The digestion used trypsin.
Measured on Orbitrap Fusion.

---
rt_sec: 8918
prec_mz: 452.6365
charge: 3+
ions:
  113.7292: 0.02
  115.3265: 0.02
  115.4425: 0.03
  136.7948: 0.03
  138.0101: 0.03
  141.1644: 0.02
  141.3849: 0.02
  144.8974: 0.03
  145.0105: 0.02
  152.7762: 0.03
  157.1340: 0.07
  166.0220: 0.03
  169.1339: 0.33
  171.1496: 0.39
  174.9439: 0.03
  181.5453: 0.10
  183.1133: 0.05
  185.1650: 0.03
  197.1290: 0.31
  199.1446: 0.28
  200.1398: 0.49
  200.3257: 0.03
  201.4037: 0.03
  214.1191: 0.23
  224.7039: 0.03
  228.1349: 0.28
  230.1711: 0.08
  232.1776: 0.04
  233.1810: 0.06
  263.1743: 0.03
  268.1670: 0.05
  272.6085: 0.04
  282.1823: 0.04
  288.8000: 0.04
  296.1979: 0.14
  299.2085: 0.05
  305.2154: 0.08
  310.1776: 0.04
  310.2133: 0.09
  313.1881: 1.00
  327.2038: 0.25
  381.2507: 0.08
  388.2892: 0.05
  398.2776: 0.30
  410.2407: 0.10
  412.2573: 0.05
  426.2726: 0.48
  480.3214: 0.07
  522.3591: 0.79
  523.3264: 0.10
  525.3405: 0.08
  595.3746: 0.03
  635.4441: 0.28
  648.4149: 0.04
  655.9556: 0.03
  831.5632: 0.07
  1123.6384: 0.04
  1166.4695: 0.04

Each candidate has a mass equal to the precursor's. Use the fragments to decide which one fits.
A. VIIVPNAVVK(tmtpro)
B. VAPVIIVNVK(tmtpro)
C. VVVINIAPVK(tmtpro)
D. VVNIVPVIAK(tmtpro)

D (VVNIVPVIAK(tmtpro)). Matched b and y ions by option: 1 for A, 2 for B, 3 for C and 7 for D.

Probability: 0.99
Marked peaks: 169.1339 [internal VP-CO], 171.1496 [a2], 197.1290 [internal VP], 199.1446 [b2], 200.1398 [internal NI-CO], 214.1191 [internal VN], 228.1349 [internal NI], 296.1979 [internal VPV], 305.2154 [cleaved tag], 310.2133 [internal IVP], 313.1881 [b3], 327.2038 [internal VNI], 381.2507 [internal PVIA], 398.2776 [a4], 426.2726 [b4], 522.3591 [y2], 525.3405 [b5], 635.4441 [y3], 831.5632 [y5]